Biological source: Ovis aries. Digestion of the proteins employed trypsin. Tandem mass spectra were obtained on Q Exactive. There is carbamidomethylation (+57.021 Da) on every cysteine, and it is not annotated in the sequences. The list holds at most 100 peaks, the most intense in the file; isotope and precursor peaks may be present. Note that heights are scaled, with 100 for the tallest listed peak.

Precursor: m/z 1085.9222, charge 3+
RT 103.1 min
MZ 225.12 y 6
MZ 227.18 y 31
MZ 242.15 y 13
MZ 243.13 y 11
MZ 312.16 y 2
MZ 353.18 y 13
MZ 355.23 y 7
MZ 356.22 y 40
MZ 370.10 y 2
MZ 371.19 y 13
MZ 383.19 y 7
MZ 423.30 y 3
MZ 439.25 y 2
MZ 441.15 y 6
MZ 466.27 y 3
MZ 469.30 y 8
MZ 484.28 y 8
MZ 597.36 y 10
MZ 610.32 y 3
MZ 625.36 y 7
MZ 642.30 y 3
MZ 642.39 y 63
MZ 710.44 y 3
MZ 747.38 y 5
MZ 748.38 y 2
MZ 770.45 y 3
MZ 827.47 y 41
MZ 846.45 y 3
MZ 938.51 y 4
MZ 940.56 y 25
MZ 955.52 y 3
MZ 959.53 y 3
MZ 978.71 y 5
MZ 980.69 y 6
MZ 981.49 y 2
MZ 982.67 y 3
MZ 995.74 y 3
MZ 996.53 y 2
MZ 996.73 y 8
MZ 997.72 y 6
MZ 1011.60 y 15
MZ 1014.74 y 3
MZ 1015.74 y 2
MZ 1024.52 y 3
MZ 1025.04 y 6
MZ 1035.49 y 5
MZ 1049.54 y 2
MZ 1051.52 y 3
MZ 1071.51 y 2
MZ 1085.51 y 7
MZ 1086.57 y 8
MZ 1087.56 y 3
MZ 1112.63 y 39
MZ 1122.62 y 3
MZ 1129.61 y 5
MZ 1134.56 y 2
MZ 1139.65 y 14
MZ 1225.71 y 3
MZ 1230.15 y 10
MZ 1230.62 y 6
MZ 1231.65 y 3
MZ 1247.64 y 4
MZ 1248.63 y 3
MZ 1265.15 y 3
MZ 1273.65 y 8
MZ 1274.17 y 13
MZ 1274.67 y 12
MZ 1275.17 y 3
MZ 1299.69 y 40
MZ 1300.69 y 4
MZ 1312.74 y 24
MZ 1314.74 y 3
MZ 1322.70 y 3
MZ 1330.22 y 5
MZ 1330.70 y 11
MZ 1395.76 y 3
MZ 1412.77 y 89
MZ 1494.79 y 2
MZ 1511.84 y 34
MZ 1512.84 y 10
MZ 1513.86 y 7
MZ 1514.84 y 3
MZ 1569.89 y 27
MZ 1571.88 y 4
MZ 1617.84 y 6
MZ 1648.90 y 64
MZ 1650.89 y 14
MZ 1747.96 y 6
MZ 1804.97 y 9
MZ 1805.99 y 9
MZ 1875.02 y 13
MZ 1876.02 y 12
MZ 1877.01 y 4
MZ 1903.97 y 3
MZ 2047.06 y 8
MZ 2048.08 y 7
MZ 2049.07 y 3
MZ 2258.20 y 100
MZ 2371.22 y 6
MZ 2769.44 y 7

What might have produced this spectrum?
LLELQLSSNPLGDAGVHVLCQALGQPGTVLR
Match confidence: high

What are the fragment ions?
y22: 2258.20
y13: 1412.77
y15: 1648.90
y6: 642.39
y8: 827.47
y12: 1299.69
b3: 356.22
y14: 1511.84
b2: 227.18
y9: 940.56
y10: 1011.60
y11: 1139.65
int. LQ: 242.15
int. ELQ-H2O: 353.18
int. ELQ: 371.19
int. LE: 243.13
y24 2+: 1230.15
y14 13C: 1512.84
b5: 597.36
y17: 1804.97
b4: 469.30
int. LELQ: 484.28
y25 2+: 1273.65
y6-NH3: 625.36
y14 13C2: 1513.86
y27-H2O: 2769.44
int. PLGD: 383.19
int. LQL: 355.23
y16: 1747.96
int. LE-H2O: 225.12
y26 2+: 1330.22
y22 2+: 1129.61
y12 13C: 1300.69
y18 2+: 938.51
y7: 770.45
y11-NH3: 1122.62
y25-NH3 2+: 1265.15
y13-NH3: 1395.76
b6: 710.44

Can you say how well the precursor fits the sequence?
Theoretical m/z 1085.9221; mass error +0.1 ppm.

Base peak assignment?
m/z 2258.20 is labelled y22, which refers to the last 22 residues (PLGDAGVHVLCQALGQPGTVLR), charge 1+.

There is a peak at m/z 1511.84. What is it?
The annotation at m/z 1511.84 is y14, which stands for the last 14 residues (VLCQALGQPGTVLR), charge 1+.

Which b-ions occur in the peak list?
b2, b3, b4, b5 and b6.